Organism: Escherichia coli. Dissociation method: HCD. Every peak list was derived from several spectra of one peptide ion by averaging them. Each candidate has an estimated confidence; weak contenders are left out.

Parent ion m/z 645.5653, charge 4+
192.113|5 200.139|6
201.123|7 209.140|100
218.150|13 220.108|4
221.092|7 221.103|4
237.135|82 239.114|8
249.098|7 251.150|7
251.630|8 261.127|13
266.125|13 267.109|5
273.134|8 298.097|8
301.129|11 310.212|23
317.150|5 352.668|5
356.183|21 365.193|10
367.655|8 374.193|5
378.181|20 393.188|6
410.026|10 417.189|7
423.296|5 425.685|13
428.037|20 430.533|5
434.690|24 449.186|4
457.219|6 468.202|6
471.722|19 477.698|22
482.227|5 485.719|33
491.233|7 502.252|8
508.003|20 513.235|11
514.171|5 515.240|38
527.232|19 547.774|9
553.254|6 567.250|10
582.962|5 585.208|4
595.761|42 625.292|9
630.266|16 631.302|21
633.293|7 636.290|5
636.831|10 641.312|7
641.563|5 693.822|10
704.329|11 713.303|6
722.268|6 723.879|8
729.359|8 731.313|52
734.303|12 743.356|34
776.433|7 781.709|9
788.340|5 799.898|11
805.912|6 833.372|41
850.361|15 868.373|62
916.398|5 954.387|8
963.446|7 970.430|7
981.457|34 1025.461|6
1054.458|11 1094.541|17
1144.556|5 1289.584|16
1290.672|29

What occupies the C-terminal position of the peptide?
Lysine, i.e. K.

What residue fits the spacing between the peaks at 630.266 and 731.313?
For a gap of 101.047, the match is threonine (T), with residue mass 101.048.

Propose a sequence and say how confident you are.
{"HVHQMAEHYGVPVILHTDHC(cam)AK": "99%"}

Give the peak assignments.
218.150 (y2) | 378.181 (y3) | 515.240 (y4) | 630.266 (y5) | 731.313 (y6) | 868.373 (y7) | 434.690 (y7²⁺) | 981.457 (y8) | 491.233 (y8²⁺) | 1094.541 (y9) | 547.774 (y9²⁺) | 1290.672 (y11) | 723.879 (y13²⁺) | 582.962 (y15³⁺) | 781.709 (y20³⁺) | 237.135 (b2) | 374.193 (b3) | 502.252 (b4) | 251.630 (b4²⁺) | 633.293 (b5) | 317.150 (b5²⁺) | 704.329 (b6) | 352.668 (b6²⁺) | 833.372 (b7) | 417.189 (b7²⁺) | 970.430 (b8) | 485.719 (b8²⁺) | 567.250 (b9²⁺) | 595.761 (b10²⁺) | 1289.584 (b11) | 430.533 (b11³⁺) | 693.822 (b12²⁺) | 743.356 (b13²⁺) | 799.898 (b14²⁺) | 200.139 (y2-H2O) | 201.123 (y2-NH3) | 713.303 (y6-H2O) | 850.361 (y7-H2O) | 425.685 (y7-H2O²⁺) | 963.446 (y8-H2O) | 482.227 (y8-H2O²⁺) | 636.831 (y11-H2O²⁺) | 356.183 (b3-H2O) | 636.290 (b11-H2O²⁺) | 209.140 (a2) | 641.312 (p-NH3⁴⁺) | 221.092 (int. YG) | 221.103 (int. HT-H2O) | 239.114 (int. HT) | 249.098 (int. EH-H2O) | 251.150 (int. LH) | 266.125 (int. HQ) | 267.109 (int. EH) | 273.134 (int. HY-CO) | 298.097 (int. HC(cam)) | 301.129 (int. HY) | 310.212 (int. PVI) | 365.193 (int. VHQ) | 423.296 (int. PVIL) | 457.219 (int. HYGV) | 468.202 (int. HQMA) | 514.171 (int. TDHC(cam)) | 641.563 (p-NH3⁴⁺ 13C)

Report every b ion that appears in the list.
b2, b3, b4, b5, b6, b7, b8, b9, b10, b11, b12, b13 and b14.